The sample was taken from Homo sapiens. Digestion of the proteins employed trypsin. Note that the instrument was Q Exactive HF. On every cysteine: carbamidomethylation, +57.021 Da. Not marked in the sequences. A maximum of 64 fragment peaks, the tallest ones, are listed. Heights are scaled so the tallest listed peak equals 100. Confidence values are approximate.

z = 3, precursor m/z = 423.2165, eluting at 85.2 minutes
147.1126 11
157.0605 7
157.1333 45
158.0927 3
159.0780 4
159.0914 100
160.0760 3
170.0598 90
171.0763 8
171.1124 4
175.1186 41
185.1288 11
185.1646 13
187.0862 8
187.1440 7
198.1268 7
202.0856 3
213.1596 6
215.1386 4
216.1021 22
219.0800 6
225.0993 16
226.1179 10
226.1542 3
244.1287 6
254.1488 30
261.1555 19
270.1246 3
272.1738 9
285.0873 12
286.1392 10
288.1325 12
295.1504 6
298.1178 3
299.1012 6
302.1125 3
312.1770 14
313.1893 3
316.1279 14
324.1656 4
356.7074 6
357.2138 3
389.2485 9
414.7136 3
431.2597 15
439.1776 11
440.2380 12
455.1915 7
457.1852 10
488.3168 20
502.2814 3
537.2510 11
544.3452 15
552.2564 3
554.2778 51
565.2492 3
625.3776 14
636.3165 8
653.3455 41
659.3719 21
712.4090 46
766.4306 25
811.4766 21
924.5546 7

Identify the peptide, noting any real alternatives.
WEWLVNQHR, 0.99

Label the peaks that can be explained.
175.1186 y1
312.1770 y2
440.2380 y3
554.2778 y4
653.3455 y5
766.4306 y6
316.1279 b2
158.0927 y1-NH3
295.1504 y2-NH3
537.2510 y4-NH3
636.3165 y5-NH3
298.1178 b2-H2O
288.1325 a2
159.0914 imm. W

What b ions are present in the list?
b2.

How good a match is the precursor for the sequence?
Calc. m/z 423.2159, error +1.5 ppm.

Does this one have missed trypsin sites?
No missed cleavages.

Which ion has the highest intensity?
mz=159.0914; ion=imm. W; description=the immonium ion of tryptophan